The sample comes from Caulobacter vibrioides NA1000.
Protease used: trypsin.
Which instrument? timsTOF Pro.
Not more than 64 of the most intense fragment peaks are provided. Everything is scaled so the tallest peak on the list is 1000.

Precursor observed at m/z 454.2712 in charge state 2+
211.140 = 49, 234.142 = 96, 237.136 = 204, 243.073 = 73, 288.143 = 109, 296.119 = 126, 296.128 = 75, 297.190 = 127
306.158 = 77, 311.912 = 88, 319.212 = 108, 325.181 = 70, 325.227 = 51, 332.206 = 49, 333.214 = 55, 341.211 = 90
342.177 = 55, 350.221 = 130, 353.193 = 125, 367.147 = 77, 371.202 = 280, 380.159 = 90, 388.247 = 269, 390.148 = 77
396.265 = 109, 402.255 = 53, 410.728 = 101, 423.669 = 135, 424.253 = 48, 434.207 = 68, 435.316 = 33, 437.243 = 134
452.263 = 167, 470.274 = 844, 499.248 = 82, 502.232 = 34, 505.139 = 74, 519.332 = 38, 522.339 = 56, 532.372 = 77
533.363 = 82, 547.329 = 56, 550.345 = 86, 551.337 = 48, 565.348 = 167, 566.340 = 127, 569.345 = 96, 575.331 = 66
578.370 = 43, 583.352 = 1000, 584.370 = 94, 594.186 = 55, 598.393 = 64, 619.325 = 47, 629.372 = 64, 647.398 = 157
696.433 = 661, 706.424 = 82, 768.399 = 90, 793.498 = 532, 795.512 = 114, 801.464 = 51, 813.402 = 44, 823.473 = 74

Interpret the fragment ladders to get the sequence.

A neutral mass of 906.528 Da follows from the precursor at m/z 454.2712 with charge 2+.

y series read C-terminus first; origin at water plus a proton (19.018):
y2 234.142: +215.124 = tentatively K + S, order unknown
y3 371.202: +137.060 = H
y4 470.274: +99.072 = V
y5 583.352: +113.078 = L/I
y6 696.433: +113.081 = L/I
y7 793.498: +97.065 = P
From the final y ion to the whole peptide (MH+): 114.04 = maybe N, or G + G

These steps get as far as [gap 114.04]PLLVH[gap 215.124], leaving the gaps open. Read L as L or I.

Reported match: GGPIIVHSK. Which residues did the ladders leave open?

114.04 Da is GG, whose residues add up to 114.043.
215.124 Da is SK, whose residues add up to 215.127.
The peptide's calculated mass is 906.529 Da.

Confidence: confident
Fragment ions:
y2 +SK 234.14
y3 +H 371.20
y4 +V 470.27
y5 +I 583.35
y6 +I 696.43
y7 +P 793.50
b4 325.18
y3-18 353.19
y4-18 452.26
y5-18 565.35
y5-17 566.34
y7-18^2 388.25
b6-18 519.33
a4 297.19